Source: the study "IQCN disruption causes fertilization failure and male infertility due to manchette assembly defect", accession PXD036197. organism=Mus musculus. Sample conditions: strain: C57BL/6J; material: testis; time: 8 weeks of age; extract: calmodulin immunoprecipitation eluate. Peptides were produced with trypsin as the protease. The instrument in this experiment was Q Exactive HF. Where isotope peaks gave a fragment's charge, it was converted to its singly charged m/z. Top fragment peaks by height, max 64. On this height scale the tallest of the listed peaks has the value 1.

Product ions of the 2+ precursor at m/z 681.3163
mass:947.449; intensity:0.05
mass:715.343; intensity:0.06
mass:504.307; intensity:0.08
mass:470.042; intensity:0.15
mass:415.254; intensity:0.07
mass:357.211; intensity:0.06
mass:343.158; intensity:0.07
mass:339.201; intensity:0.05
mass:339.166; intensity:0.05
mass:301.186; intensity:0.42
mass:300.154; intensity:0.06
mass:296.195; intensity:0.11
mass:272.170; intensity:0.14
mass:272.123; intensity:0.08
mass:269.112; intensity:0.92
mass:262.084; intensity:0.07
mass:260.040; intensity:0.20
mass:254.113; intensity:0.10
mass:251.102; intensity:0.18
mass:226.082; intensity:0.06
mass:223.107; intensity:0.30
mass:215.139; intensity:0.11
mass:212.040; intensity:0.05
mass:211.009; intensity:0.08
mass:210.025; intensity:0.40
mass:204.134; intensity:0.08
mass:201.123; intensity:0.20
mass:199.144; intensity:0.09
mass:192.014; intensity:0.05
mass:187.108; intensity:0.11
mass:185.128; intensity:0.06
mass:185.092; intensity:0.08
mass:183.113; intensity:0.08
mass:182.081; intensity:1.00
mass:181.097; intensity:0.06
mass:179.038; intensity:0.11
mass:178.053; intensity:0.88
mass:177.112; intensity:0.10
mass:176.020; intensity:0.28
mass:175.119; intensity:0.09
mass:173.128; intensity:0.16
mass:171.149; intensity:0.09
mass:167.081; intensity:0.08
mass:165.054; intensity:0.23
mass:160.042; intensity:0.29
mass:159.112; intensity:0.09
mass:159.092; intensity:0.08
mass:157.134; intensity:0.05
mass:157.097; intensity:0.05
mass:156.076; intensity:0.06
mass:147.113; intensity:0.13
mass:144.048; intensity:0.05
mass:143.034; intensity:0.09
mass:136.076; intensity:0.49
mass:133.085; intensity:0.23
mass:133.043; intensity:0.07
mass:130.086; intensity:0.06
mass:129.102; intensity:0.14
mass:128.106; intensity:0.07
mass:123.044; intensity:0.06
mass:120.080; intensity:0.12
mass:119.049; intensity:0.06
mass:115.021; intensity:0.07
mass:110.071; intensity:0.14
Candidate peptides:
1. VTITC[Carbamidomethyl]SASSSVSY [85%]
2. anything else [15%]
Mods: carbamidomethylation on C5
Elemental formula: C56H92N14O23S
Calculated mass: 1360.6180 Da
Precursor error: +0.0 ppm
Matched intensity: 33%
Cleavages seen: 4 of 12
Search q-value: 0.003
Precursor neutral mass: 1360.618 Da
Cleavage: one end was not made by the enzyme
Peak labels: 182.081 (y1), 269.112 (y2), 201.123 (b2), 415.254 (b4), 251.102 (y2-H2O), 183.113 (b2-H2O), 296.195 (b3-H2O), 715.343 (b7-H2O), 173.128 (a2), 133.043 (imm C(cam)), 136.076 (imm Y)